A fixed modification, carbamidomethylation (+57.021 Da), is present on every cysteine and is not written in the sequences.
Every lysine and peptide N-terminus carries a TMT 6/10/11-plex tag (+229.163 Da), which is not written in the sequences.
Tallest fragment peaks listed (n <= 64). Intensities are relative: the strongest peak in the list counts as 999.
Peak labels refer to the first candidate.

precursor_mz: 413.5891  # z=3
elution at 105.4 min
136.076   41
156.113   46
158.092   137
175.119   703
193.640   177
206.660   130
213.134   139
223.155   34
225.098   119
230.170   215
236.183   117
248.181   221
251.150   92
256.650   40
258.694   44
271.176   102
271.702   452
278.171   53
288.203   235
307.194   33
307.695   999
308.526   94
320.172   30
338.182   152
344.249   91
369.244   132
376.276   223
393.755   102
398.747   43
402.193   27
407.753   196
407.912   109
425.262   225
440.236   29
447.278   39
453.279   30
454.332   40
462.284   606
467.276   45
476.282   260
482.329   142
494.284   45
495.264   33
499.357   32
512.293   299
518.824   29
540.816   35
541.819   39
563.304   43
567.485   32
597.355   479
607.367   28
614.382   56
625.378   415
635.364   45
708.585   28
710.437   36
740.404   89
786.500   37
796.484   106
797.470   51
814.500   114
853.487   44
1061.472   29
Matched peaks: [(175.12, "y1"), (288.20, "y2"), (425.26, "y3"), (213.13, "y3++"), (512.29, "y4"), (256.65, "y4++"), (625.38, "y5"), (740.40, "y6"), (853.49, "y7"), (193.64, "b1++"), (499.36, "b2"), (614.38, "b3"), (307.70, "b3++"), (814.50, "b5"), (407.75, "b5++"), (476.28, "b6++"), (158.09, "y1-NH3"), (271.18, "y2-NH3"), (494.28, "y4-H2O"), (495.26, "y4-NH3"), (607.37, "y5-H2O"), (482.33, "b2-NH3"), (597.36, "b3-NH3"), (710.44, "b4-NH3"), (796.48, "b5-H2O"), (797.47, "b5-NH3"), (398.75, "b5-H2O++"), (467.28, "b6-H2O++"), (786.50, "a5"), (407.91, "p-NH3+++"), (223.16, "int. HL-CO"), (225.10, "int. SH"), (251.15, "int. HL"), (320.17, "int. LSH-H2O"), (338.18, "int. LSH"), (230.17, "intact tag")]
Putative peptide: RLDLSHLR
Est. probability: 99%
Mods: only the fixed ones
Elemental formula: C51[13C]4H96N17[15N]O14
Share of listed intensity explained: 68%
Taxon: Homo sapiens
Observed mass: 1237.745 Da

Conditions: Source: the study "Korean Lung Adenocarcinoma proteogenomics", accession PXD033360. The sample material stems from Homo sapiens. enzyme=trypsin. Peptides were fragmented with HCD and the spectra were recorded on Q Exactive.